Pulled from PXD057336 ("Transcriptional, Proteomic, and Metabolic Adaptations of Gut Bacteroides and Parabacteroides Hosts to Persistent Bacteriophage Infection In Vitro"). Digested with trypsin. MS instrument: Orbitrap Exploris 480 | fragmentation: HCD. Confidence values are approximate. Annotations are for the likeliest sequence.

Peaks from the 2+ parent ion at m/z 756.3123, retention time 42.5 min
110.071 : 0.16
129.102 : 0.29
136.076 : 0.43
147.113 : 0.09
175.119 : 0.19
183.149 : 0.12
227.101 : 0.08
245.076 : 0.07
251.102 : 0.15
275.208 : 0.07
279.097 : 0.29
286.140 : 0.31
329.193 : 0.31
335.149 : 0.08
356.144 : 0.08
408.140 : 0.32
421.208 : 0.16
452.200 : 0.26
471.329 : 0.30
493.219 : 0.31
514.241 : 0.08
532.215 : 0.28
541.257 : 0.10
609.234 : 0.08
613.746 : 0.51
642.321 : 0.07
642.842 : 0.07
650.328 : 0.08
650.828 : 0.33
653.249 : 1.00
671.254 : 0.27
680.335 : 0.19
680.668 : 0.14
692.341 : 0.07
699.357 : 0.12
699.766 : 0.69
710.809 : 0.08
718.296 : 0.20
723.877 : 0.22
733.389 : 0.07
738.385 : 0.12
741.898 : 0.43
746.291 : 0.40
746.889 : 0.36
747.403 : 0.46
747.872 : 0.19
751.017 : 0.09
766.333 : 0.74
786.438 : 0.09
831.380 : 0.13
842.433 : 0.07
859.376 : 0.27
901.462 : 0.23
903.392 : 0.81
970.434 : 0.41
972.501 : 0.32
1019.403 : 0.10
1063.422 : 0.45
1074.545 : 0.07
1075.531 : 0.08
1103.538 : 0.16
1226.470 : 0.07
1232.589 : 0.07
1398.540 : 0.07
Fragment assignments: y5+ (653.249), y7+ (903.392), y6+ (766.333), y11++ (699.766), y9++ (613.746), y8+ (1063.422), imm Y (136.076), b6+ (746.291), y4+ (493.219), b3+ (286.140), y8++ (532.215), y10++ (671.254), b7+ (859.376), y7++ (452.200), a6+ (718.296), y1+ (175.119), imm H (110.071), a7+ (831.380), b8+ (1019.403), b5+ (609.234), y2+ (335.149), y11+ (1398.540)
Potential peptides: {"IGDYC(+57.02)HIC(+57.02)GTC(+57.02)R": "very high"}
Mods: carbamidomethylation on C5, carbamidomethylation on C8 and carbamidomethylation on C11
Molecular formula: C60H94N20O20S3
Calculated mass: 1510.6115 Da
Precursor mass error: -1.0 ppm
Bonds covered: 10 of 11
Measured neutral mass: 1510.610 Da
Order taken from the database: G9-T10
Apparently also in the isolation window: YDEMADEADPVKK (2+, m/z 755.84): y1+ (147.113), y2+ (275.208), b2+ (279.097), b3+ (408.140), y4+ (471.329), y7+ (786.438), y8+ (901.462), y9+ (972.501), y10+ (1103.538), y11+ (1232.589)